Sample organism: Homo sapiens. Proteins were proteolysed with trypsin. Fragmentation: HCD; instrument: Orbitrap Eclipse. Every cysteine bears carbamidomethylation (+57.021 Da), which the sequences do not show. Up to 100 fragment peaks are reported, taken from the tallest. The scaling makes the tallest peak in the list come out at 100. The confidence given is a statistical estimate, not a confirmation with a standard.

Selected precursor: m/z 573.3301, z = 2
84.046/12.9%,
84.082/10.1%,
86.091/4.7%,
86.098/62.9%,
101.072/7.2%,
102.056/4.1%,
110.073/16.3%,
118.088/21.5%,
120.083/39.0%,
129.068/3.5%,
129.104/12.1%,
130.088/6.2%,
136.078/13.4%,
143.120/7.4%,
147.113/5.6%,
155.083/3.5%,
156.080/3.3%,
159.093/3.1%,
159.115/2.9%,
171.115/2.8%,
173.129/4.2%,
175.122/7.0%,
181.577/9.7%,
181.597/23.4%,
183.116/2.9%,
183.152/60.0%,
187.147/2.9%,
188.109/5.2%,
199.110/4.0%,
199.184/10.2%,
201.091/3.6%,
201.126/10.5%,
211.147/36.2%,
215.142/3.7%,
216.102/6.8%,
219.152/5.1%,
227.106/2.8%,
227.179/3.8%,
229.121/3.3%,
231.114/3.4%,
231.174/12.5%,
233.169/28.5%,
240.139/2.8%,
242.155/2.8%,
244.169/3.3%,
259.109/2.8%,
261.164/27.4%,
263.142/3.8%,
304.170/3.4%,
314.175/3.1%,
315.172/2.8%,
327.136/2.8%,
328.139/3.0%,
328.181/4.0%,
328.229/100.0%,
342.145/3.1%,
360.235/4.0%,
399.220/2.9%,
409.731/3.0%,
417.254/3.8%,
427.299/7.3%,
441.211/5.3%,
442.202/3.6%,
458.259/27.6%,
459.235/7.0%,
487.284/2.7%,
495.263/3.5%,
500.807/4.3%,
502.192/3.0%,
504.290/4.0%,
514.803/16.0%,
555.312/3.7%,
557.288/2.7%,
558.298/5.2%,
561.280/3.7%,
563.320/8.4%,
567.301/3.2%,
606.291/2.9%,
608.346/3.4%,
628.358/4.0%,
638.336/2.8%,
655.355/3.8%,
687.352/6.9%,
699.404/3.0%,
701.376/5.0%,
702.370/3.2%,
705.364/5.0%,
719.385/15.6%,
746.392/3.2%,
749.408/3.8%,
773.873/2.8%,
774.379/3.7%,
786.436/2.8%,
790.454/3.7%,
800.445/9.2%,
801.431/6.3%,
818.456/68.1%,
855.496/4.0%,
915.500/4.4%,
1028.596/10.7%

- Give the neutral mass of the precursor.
  The expression (m/z − 1.00728) × 2 evaluates to 1144.646 Da.

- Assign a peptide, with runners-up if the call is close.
  IFVGSSQVPIV (prob. 99%)

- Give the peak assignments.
  118.088: y1 +V, 231.174: y2 +I, 328.229: y3 +P, 427.299: y4 +V, 261.164: b2 +IF, 360.235: b3 +V, 417.254: b4 +G, 504.290: b5 +S, 719.385: b7 +SQ, 818.456: b8 +V, 1028.596: b10 +PI, 701.376: b7-H2O, 800.445: b8-H2O, 801.431: b8-NH3, 233.169: a2, 790.454: a8, 183.152: int(PI-CO), 211.147: int(PI), 216.102: int(SQ), 304.170: int(FVG), 315.172: int(SQV), 84.046: imm Q-NH3, 86.098: imm L/I, 101.072: imm Q, 120.083: imm F

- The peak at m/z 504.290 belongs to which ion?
  m/z 504.290 is labelled b5, which refers to the first 5 residues (IFVGS), charge 1+.

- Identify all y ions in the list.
  y1, y2, y3 and y4.

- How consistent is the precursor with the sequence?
  The deviation from the calculated m/z of 573.3319 is -3.1 ppm.